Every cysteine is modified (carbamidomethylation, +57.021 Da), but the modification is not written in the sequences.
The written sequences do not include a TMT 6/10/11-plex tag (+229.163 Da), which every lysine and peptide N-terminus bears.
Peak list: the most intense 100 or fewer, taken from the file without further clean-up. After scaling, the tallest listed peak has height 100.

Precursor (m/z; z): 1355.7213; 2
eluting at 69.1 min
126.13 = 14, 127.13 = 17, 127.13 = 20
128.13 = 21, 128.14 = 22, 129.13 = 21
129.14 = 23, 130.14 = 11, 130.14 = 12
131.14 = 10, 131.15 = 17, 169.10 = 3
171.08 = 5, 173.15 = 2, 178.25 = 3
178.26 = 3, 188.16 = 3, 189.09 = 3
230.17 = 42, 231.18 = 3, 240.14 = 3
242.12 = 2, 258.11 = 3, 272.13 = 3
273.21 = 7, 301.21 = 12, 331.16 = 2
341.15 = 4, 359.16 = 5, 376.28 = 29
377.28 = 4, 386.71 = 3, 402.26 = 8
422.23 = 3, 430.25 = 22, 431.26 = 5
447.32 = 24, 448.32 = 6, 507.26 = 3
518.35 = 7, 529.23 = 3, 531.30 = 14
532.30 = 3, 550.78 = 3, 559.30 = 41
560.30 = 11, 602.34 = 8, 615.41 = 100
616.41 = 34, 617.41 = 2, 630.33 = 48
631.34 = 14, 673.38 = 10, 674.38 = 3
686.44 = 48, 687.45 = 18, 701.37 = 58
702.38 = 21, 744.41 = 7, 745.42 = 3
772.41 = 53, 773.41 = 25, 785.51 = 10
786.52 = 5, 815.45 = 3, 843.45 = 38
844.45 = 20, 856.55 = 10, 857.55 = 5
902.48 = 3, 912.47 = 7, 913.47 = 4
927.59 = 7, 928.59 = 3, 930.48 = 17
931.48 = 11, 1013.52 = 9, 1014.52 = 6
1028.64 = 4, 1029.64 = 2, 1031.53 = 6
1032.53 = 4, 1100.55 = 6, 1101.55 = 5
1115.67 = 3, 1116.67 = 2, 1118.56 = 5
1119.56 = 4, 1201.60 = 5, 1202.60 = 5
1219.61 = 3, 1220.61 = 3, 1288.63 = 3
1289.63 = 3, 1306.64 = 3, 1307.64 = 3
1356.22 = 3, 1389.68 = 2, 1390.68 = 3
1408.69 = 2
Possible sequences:
#1 AEEAAAASTSTSTSTSTAAVAPAAK (prob. 0.99)
PTMs: only the fixed ones; Calculated mass: 2709.4074 Da; Explained intensity: 96%; Cleavages seen: 22 of 24; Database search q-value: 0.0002; Source protein: Peptidoglycan-binding LysM (Dhaf_2242, B8FSR2); Position in protein: 115-139; Taxon: Desulfitobacterium hafniense; Neutral mass: 2709.428 Da; Residues whose order the peaks leave open: T13-T15
Fragment ions: reporter ion at 126.13, reporter ion at 127.13, reporter ion at 127.13, reporter ion at 128.13, reporter ion at 128.14, reporter ion at 129.13, reporter ion at 129.14, reporter ion at 130.14, reporter ion at 130.14, reporter ion at 131.14, reporter ion at 131.15, int AP at 169.10, int ST-H2O at 171.08, int ST at 189.09, whole tag at 230.17, whole tag M+1 at 231.18, int APA at 240.14, int EAA at 272.13, a1 at 273.21, b1 at 301.21, int AAST at 331.16, y1 at 376.28, y1 M+1 at 377.28, a2 at 402.26, b2 at 430.25, b2 M+1 at 431.26, y2 at 447.32, y2 M+1 at 448.32, y3 at 518.35, a3 at 531.30, a3 M+1 at 532.30, b3 at 559.30, b3 M+1 at 560.30, a4 at 602.34, y4 at 615.41, y4 M+1 at 616.41, y4 M+2 at 617.41, b4 at 630.33, b4 M+1 at 631.34, a5 at 673.38, a5 M+1 at 674.38, y5 at 686.44, y5 M+1 at 687.45, b5 at 701.37, b5 M+1 at 702.38, a6 at 744.41, a6 M+1 at 745.42, b6 at 772.41, b6 M+1 at 773.41, y6 at 785.51, y6 M+1 at 786.52, a7 at 815.45, b7 at 843.45, b7 M+1 at 844.45, y7 at 856.55, y7 M+1 at 857.55, a8 at 902.48, b8-H2O at 912.47, b8-H2O M+1 at 913.47, y8 at 927.59, y8 M+1 at 928.59, b8 at 930.48, b8 M+1 at 931.48, b9-H2O at 1013.52, b9-H2O M+1 at 1014.52, y9 at 1028.64, y9 M+1 at 1029.64, b9 at 1031.53, b9 M+1 at 1032.53, b10-H2O at 1100.55, b10-H2O M+1 at 1101.55, y10 at 1115.67, y10 M+1 at 1116.67, b10 at 1118.56, b10 M+1 at 1119.56, b11-H2O at 1201.60, b11-H2O M+1 at 1202.60, b11 at 1219.61, b11 M+1 at 1220.61, b12-H2O at 1288.63, b12-H2O M+1 at 1289.63, b12 at 1306.64, b12 M+1 at 1307.64, b13-H2O at 1389.68, b13-H2O M+1 at 1390.68

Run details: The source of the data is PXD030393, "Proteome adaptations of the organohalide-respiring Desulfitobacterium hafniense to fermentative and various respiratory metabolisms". This sample is of Desulfitobacterium hafniense DCB-2 origin. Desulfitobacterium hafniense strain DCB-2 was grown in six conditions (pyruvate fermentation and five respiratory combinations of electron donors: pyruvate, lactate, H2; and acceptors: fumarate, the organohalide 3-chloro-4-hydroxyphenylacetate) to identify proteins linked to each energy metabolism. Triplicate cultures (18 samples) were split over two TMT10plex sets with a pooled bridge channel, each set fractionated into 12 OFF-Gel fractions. Experimental condition: strain: DCB-2; material: cells; extract: OFF-Gel peptide fraction; fraction: 01. Digestion: trypsin. Tandem mass spectra were obtained on Orbitrap Fusion Lumos by means of HCD fragmentation.